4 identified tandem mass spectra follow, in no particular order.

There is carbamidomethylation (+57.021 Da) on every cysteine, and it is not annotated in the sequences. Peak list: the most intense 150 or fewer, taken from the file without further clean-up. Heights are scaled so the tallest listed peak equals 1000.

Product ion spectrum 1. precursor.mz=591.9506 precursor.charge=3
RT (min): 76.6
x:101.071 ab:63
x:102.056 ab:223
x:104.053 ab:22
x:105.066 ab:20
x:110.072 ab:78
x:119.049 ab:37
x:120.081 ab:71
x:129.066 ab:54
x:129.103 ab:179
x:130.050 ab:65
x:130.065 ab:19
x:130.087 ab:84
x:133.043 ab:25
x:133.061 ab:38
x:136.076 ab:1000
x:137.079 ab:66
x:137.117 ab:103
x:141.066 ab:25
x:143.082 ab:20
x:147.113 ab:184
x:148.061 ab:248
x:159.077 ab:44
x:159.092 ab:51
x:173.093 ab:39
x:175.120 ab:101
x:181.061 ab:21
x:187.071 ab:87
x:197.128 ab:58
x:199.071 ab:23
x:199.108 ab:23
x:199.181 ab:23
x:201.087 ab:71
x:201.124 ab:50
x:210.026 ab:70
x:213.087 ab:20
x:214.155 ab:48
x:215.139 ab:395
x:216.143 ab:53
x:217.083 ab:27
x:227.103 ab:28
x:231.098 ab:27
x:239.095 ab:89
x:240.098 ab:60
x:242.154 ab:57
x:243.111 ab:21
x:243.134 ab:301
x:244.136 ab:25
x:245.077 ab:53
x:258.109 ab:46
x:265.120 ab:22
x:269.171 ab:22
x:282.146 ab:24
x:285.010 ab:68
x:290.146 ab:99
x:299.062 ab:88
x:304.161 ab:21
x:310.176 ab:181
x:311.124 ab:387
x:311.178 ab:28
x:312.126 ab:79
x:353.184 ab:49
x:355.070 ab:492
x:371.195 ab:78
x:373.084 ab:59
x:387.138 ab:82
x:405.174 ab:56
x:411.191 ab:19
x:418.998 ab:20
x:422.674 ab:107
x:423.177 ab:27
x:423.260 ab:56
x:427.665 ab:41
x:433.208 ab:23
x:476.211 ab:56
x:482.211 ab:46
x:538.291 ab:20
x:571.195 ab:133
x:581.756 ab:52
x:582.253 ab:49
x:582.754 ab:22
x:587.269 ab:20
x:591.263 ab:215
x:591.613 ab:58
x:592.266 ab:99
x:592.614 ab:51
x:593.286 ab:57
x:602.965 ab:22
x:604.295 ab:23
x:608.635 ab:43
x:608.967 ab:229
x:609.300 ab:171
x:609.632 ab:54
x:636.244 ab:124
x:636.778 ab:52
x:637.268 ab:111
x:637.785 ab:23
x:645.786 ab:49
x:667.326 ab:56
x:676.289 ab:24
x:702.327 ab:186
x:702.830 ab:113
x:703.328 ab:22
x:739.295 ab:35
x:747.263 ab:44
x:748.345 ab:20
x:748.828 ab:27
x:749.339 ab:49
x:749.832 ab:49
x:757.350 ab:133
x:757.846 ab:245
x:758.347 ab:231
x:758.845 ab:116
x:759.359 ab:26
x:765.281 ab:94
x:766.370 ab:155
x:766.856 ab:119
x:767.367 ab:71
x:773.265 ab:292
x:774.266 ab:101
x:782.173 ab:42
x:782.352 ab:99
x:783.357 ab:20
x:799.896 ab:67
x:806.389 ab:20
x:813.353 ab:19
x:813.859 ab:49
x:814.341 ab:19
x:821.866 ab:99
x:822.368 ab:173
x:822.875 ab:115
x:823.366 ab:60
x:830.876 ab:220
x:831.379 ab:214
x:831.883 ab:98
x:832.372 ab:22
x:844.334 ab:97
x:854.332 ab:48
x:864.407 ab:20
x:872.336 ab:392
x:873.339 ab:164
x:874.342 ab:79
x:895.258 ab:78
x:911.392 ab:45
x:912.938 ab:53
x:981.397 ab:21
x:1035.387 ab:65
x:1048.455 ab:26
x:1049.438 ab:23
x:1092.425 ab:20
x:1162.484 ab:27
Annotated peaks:
  147.113 y1
  310.176 y2
  423.260 y3
  538.291 y4
  667.326 y5
  782.352 y6
  911.392 y7
  1048.455 y8
  1162.484 y9
  581.756 y9(2+)
  645.786 y10(2+)
  702.327 y11(2+)
  766.370 y12(2+)
  830.876 y13(2+)
  243.134 b2
  371.195 b3
  676.289 b11(2+)
  129.103 y1-H2O
  130.087 y1-NH3
  636.778 y10-H2O(2+)
  637.268 y10-NH3(2+)
  757.350 y12-H2O(2+)
  757.846 y12-NH3(2+)
  821.866 y13-H2O(2+)
  822.368 y13-NH3(2+)
  353.184 b3-H2O
  215.139 a2
  217.083 int(EN(deam)-CO)
  240.098 int(EQ-H2O)
  243.111 int(QN)
  245.077 int(EN(deam))
  258.109 int(EQ)
  101.071 Imm-Q
  102.056 Imm-E
  110.072 Imm-H
  136.076 Imm-Y
  137.079 Imm-Y 13C
  216.143 a2 13C
  244.136 b2 13C
  311.178 y2 13C
  582.253 y9(2+) 13C
  582.754 y9(2+) 13C2
  702.830 y11(2+) 13C
  703.328 y11(2+) 13C2
  758.347 y12-NH3(2+) 13C
  758.845 y12-NH3(2+) 13C2
  783.357 y6 13C
  822.875 y13-NH3(2+) 13C
  831.379 y13(2+) 13C
  831.883 y13(2+) 13C2
First choice: IEQLQNHEN(deam)EDIYK, probability 0.99
Elemental formula: C76H116N20O29
Error: +4.7 ppm
Protein's organism: Homo sapiens
Neutral mass: 1772.830 Da

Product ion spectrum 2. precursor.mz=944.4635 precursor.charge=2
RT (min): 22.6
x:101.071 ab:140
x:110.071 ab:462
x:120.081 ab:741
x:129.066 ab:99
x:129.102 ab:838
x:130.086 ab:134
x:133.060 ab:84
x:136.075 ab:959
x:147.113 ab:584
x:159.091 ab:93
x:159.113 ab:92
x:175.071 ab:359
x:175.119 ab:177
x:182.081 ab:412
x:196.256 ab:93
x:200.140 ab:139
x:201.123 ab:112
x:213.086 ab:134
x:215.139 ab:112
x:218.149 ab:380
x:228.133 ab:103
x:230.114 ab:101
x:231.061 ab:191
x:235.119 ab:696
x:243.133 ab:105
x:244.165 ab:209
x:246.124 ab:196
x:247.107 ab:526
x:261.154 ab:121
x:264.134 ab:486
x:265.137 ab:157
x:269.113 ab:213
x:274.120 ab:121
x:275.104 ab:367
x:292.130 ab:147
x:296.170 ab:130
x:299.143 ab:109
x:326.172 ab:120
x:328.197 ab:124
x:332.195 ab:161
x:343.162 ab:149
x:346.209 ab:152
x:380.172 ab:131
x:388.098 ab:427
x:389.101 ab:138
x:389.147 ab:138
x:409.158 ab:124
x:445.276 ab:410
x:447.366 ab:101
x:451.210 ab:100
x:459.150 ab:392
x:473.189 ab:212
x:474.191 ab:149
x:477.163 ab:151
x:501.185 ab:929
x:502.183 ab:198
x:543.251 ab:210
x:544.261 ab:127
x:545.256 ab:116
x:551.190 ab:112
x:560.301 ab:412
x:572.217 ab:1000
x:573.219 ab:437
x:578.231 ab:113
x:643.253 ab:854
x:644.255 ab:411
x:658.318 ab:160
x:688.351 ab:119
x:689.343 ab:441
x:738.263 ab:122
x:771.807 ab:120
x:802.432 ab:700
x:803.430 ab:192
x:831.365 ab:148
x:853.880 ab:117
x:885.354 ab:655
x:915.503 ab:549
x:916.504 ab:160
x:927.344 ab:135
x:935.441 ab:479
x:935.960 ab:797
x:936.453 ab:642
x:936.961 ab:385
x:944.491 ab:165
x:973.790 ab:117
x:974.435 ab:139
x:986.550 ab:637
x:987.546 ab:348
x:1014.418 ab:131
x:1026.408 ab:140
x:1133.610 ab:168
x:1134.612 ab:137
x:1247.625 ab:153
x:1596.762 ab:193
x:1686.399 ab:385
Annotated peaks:
  147.113 y1
  218.149 y2
  346.209 y3
  445.276 y4
  560.301 y5
  689.343 y6
  802.432 y7
  915.503 y8
  986.550 y9
  1133.610 y10
  1596.762 y14
  292.130 b2
  129.102 y1-H2O
  130.086 y1-NH3
  200.140 y2-H2O
  201.123 y2-NH3
  328.197 y3-H2O
  274.120 b2-H2O
  275.104 b2-NH3
  389.147 b3-H2O
  477.163 b4-NH3
  738.263 b6-NH3
  885.354 b7-NH3
  101.071 a1
  264.134 a2
  935.441 prec-H2O(2+)
  935.960 prec-NH3(2+)
  215.139 int(LE-CO)
  228.133 int(VQ)
  243.133 int(LE)
  332.195 int(FAL)
  343.162 int(DVQ)
  120.081 Imm-F
  136.075 Imm-Y
  265.137 a2 13C
  803.430 y7 13C
  916.504 y8 13C
  987.546 y9 13C
  1134.612 y10 13C
First choice: QYN(deam)SFNFALLEDVQAK, probability 0.95
Elemental formula: C86H126N20O28
Error: +3.9 ppm
Protein's organism: Homo sapiens
Neutral mass: 1886.912 Da

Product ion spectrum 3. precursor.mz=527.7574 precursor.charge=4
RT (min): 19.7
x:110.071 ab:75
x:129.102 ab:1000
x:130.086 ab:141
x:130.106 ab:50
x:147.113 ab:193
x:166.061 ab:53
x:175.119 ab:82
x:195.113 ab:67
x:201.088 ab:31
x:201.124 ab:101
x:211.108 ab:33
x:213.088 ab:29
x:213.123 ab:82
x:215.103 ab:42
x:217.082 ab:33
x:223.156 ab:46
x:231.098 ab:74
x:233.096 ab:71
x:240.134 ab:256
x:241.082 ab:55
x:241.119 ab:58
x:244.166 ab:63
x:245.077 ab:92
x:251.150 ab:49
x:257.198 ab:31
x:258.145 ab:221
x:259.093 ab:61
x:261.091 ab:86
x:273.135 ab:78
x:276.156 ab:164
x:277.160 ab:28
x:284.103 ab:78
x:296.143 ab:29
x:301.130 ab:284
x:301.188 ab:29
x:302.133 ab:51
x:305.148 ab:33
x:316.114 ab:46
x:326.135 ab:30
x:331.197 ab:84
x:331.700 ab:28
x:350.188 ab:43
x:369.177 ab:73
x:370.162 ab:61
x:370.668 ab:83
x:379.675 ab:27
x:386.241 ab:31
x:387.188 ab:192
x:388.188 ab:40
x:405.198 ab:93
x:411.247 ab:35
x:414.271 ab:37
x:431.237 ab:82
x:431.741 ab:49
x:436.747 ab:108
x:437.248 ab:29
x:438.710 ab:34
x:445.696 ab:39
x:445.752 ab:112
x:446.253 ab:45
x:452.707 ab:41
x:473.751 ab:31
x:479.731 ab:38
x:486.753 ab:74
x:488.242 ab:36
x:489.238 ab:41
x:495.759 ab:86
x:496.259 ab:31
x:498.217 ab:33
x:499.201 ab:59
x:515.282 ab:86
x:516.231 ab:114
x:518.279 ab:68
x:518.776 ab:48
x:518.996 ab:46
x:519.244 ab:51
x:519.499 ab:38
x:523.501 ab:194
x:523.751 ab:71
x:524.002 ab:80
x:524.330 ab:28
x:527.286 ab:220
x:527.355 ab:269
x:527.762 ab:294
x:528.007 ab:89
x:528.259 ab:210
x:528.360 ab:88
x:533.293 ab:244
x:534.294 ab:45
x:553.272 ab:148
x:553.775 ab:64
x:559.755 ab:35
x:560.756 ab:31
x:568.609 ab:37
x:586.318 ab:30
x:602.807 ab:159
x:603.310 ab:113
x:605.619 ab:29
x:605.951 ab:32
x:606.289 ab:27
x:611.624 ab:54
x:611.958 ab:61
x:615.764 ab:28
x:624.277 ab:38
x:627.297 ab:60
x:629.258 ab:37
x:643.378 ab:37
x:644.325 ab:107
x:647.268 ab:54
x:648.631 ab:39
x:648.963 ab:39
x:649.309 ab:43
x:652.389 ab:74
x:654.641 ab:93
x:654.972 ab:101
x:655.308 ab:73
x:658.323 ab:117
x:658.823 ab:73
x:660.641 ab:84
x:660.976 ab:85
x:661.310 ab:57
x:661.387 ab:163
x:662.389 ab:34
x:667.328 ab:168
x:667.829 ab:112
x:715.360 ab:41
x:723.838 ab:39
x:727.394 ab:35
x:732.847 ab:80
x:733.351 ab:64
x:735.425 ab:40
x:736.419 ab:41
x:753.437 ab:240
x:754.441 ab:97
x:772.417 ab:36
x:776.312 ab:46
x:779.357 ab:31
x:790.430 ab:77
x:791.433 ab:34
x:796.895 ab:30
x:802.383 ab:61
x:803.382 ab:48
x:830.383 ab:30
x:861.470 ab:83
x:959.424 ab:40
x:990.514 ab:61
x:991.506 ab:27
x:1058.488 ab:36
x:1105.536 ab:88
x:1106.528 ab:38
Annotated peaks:
  147.113 y1
  276.156 y2
  405.198 y3
  533.293 y4
  661.387 y5
  331.197 y5(2+)
  790.430 y6
  861.470 y7
  431.237 y7(2+)
  990.514 y8
  495.759 y8(2+)
  1105.536 y9
  553.272 y9(2+)
  602.807 y10(2+)
  667.328 y11(2+)
  732.847 y12(2+)
  796.895 y13(2+)
  660.641 y16(3+)
  258.145 b2
  387.188 b3
  516.231 b4
  644.325 b5
  452.707 b7(2+)
  559.755 b9(2+)
  624.277 b10(2+)
  568.609 b14(3+)
  611.624 b15(3+)
  654.641 b16(3+)
  129.102 y1-H2O
  130.086 y1-NH3
  515.282 y4-H2O
  643.378 y5-H2O
  772.417 y6-H2O
  486.753 y8-H2O(2+)
  658.323 y11-H2O(2+)
  723.838 y12-H2O(2+)
  240.134 b2-H2O
  241.119 b2-NH3
  370.162 b3-NH3
  498.217 b4-H2O
  499.201 b4-NH3
  627.297 b5-NH3
  379.675 b6-NH3(2+)
  615.764 b10-NH3(2+)
  779.357 b13-H2O(2+)
  523.501 prec-NH3(4+)
  201.088 int(EA)
  215.103 int(VD)
  217.082 int(DE-CO)
  231.098 int(EE-CO)
  233.096 int(ME-CO)
  241.082 int(EE-H2O)
  245.077 int(DE)
  257.198 int(KK)
  259.093 int(EE)
  261.091 int(ME)
  316.114 int(DEA)
  386.241 int(EKK)
  130.106 y1-H2O 13C
  277.160 y2 13C
  331.700 y5(2+) 13C
  388.188 b3 13C
  431.741 y7(2+) 13C
  496.259 y8(2+) 13C
  523.751 prec-NH3(4+) 13C
  524.002 prec-NH3(4+) 13C2
  534.294 y4 13C
  553.775 y9(2+) 13C
  603.310 y10(2+) 13C
  611.958 b15(3+) 13C
  654.972 b16(3+) 13C
  655.308 b16(3+) 13C2
  658.823 y11-H2O(2+) 13C
  660.976 y16(3+) 13C
  661.310 y16(3+) 13C2
  662.389 y5 13C
  667.829 y11(2+) 13C
  733.351 y12(2+) 13C
  791.433 y6 13C
First choice: KEEEKMEVDEAEKKEEK, probability 0.99
Elemental formula: C87H146N22O36S
Error: +0.7 ppm
Protein's organism: Homo sapiens
Neutral mass: 2107.000 Da

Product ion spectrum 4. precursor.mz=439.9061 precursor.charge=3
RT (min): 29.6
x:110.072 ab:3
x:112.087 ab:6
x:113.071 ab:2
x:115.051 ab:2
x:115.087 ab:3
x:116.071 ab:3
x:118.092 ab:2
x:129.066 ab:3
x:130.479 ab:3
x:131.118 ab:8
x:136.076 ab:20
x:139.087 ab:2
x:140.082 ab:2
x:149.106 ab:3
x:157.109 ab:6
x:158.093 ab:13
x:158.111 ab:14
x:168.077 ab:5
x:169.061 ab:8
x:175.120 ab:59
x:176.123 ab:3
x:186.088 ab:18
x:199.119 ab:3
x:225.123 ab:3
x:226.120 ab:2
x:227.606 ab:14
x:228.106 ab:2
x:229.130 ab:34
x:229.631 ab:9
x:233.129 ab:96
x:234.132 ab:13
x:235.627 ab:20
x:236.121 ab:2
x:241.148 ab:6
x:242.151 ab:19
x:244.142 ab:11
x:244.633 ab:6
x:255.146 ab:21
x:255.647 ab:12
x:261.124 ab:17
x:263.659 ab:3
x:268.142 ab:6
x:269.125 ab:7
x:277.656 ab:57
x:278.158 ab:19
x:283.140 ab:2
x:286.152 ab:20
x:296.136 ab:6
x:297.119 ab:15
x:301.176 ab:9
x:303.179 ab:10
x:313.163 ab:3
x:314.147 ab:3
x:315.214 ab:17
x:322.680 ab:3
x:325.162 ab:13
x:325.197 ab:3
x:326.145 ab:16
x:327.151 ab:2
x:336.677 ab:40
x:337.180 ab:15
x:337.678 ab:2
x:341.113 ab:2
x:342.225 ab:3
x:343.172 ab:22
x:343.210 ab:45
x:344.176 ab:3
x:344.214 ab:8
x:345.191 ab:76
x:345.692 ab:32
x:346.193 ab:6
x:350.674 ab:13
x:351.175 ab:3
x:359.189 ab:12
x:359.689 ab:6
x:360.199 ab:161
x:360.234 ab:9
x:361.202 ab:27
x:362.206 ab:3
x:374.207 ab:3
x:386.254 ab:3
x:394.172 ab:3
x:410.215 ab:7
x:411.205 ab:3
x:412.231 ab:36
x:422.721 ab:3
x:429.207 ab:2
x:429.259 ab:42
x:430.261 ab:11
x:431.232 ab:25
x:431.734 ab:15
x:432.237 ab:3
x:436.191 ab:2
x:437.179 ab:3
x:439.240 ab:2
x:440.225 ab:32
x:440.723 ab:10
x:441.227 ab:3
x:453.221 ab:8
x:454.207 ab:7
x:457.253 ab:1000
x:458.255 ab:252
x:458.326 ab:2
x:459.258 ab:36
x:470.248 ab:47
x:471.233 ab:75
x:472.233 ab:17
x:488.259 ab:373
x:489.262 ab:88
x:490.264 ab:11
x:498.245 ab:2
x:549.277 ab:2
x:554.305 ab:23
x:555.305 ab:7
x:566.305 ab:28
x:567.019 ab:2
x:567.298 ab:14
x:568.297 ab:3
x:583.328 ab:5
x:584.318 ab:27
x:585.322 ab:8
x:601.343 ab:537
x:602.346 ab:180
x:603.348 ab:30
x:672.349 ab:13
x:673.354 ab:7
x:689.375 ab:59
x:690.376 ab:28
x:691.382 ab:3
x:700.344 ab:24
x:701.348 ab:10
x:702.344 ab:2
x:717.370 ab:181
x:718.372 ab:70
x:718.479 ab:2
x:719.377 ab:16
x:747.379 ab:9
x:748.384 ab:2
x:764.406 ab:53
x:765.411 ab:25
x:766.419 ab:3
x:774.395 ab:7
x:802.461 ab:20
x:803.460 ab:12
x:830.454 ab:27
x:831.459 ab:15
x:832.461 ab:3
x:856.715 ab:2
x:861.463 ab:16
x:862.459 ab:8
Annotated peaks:
  175.120 y1
  303.179 y2
  360.199 y3
  488.259 y4
  244.633 y4(2+)
  601.343 y5
  301.176 y5(2+)
  764.406 y6
  861.463 y7
  431.232 y7(2+)
  244.142 b2
  343.210 b3
  457.253 b4
  229.130 b4(2+)
  554.305 b5
  277.656 b5(2+)
  717.370 b6
  359.189 b6(2+)
  830.454 b7
  157.109 y1-H2O
  158.093 y1-NH3
  286.152 y2-NH3
  343.172 y3-NH3
  470.248 y4-H2O
  471.233 y4-NH3
  236.121 y4-NH3(2+)
  584.318 y5-NH3
  747.379 y6-NH3
  422.721 y7-NH3(2+)
  325.197 b3-H2O
  700.344 b6-NH3
  350.674 b6-NH3(2+)
  315.214 a3
  429.259 a4
  689.375 a6
  802.461 a7
  186.088 int(QG)
  233.129 int(PY-CO)
  242.151 int(LQ)
  261.124 int(PY)
  314.147 int(QGQ)
  374.207 int(PYL)
  112.087 Imm-R-NH3
  136.076 Imm-Y
  176.123 y1 13C
  229.631 b4(2+) 13C
  234.132 int(PY-CO) 13C
  278.158 b5(2+) 13C
  344.176 y3-NH3 13C
  344.214 b3 13C
  351.175 b6-NH3(2+) 13C
  359.689 b6(2+) 13C
  361.202 y3 13C
  362.206 y3 13C2
  430.261 a4 13C
  431.734 y7(2+) 13C
  432.237 y7(2+) 13C2
  458.255 b4 13C
  459.258 b4 13C2
  472.233 y4-NH3 13C
  489.262 y4 13C
  490.264 y4 13C2
  555.305 b5 13C
  585.322 y5-NH3 13C
  602.346 y5 13C
  603.348 y5 13C2
  690.376 a6 13C
  691.382 a6 13C2
  701.348 b6-NH3 13C
  718.372 b6 13C
  719.377 b6 13C2
  748.384 y6-NH3 13C
  765.411 y6 13C
  766.419 y6 13C2
  803.460 a7 13C
  831.459 b7 13C
  832.461 b7 13C2
  862.459 y7 13C
First choice: RSVNPYLQGQR, probability 0.99
Elemental formula: C56H92N20O17
Error: +1.2 ppm
Protein's organism: Homo sapiens
Neutral mass: 1316.696 Da

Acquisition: Origin (species): Homo sapiens. The protease here was trypsin. Fragmentation type: HCD.